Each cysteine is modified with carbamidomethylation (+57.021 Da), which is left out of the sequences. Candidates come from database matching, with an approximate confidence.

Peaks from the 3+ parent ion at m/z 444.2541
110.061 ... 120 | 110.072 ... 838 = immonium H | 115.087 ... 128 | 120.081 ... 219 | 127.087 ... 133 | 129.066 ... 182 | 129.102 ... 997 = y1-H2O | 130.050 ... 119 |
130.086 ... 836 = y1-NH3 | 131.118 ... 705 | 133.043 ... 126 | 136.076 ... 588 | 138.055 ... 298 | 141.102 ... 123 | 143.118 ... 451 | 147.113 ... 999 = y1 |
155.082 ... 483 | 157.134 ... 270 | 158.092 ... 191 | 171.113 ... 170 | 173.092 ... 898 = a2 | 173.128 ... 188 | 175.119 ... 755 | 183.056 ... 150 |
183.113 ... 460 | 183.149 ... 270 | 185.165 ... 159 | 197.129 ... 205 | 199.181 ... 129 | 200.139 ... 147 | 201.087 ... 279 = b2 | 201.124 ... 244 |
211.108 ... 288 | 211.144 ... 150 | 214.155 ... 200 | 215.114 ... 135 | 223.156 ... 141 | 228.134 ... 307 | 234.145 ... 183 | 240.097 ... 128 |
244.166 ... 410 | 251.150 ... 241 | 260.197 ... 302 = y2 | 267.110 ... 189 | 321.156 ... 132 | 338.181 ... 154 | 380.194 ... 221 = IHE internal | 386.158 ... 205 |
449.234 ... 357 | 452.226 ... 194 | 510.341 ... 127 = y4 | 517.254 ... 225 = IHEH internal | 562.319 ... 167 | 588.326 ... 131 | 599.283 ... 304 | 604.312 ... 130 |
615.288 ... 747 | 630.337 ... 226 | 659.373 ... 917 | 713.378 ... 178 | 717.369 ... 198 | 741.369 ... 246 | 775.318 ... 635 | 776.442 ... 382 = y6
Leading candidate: AEQLIHEHIIK, probability 0.99
Intensity explained: 30% | Backbone bonds with an ion: 5 of 10 | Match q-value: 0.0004 | Precursor neutral mass: 1329.740 Da

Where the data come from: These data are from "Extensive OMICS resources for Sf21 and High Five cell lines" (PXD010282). Species in the dataset: Spodoptera frugiperda and Trichoplusia ni. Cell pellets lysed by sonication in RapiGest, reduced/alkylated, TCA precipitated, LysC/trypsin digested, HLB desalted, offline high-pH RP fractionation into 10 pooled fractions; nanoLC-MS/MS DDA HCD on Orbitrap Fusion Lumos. The sample: strain: Sf21; material: cells; extract: tryptic peptides, high pH reversed-phase prefractionated; method: MaxQuant Andromeda peak list, HCD FTMS. Proteolysis: trypsin. Where isotope peaks gave a fragment's charge, it was converted to its singly charged m/z.